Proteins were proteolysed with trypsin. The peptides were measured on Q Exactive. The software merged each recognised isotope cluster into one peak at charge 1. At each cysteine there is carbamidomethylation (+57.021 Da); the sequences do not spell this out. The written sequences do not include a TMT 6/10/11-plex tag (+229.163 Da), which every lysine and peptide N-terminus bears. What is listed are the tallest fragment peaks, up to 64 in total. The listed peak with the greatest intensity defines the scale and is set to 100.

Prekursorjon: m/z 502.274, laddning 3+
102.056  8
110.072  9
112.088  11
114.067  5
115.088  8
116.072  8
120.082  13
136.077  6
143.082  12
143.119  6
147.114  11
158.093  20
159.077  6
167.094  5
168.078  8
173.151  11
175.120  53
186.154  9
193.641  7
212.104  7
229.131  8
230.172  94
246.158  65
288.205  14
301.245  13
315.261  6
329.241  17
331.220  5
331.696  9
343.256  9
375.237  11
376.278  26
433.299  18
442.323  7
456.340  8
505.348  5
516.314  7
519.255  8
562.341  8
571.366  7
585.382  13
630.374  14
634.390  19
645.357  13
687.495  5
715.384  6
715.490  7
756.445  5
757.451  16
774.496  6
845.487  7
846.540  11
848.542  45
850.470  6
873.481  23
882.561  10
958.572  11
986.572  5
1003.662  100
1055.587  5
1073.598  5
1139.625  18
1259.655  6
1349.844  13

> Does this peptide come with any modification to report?
No modification to report.

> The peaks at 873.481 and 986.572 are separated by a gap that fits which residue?
A gap of 113.091 fits leucine or isoleucine (L/I), residue mass 113.084.

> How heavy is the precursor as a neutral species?
Applying (m/z − 1.00728) × 3 yields 1503.800 Da.

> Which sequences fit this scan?
1. RFEPNLSADAR [99%]

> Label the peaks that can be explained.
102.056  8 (Imm-E)
110.072  9 (none)
112.088  11 (Imm-R-NH3)
114.067  5 (none)
115.088  8 (none)
116.072  8 (none)
120.082  13 (Imm-F)
136.077  6 (none)
143.082  12 (none)
143.119  6 (none)
147.114  11 (none)
158.093  20 (y1-NH3)
159.077  6 (none)
167.094  5 (none)
168.078  8 (none)
173.151  11 (none)
175.120  53 (y1)
186.154  9 (none)
193.641  7 (b1(2+))
212.104  7 (none)
229.131  8 (y2-NH3)
230.172  94 (tag ion)
246.158  65 (y2)
288.205  14 (none)
301.245  13 (none)
315.261  6 (none)
329.241  17 (none)
331.220  5 (none)
331.696  9 (b3(2+))
343.256  9 (none)
375.237  11 (none)
376.278  26 (none)
433.299  18 (none)
442.323  7 (none)
456.340  8 (none)
505.348  5 (a2)
516.314  7 (b2-NH3)
519.255  8 (y5)
562.341  8 (none)
571.366  7 (none)
585.382  13 (none)
630.374  14 (none)
634.390  19 (a3)
645.357  13 (b3-NH3)
687.495  5 (none)
715.384  6 (none)
715.490  7 (none)
756.445  5 (none)
757.451  16 (none)
774.496  6 (none)
845.487  7 (a5)
846.540  11 (none)
848.542  45 (none)
850.470  6 (none)
873.481  23 (b5)
882.561  10 (none)
958.572  11 (a6)
986.572  5 (b6)
1003.662  100 (none)
1055.587  5 (b7-H2O)
1073.598  5 (b7)
1139.625  18 (none)
1259.655  6 (b9)
1349.844  13 (none)

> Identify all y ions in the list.
y1, y2 and y5.

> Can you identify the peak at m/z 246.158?
m/z 246.158 is labelled y2, which refers to the last 2 residues (AR), charge 1+.

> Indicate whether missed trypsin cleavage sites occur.
1: after R1.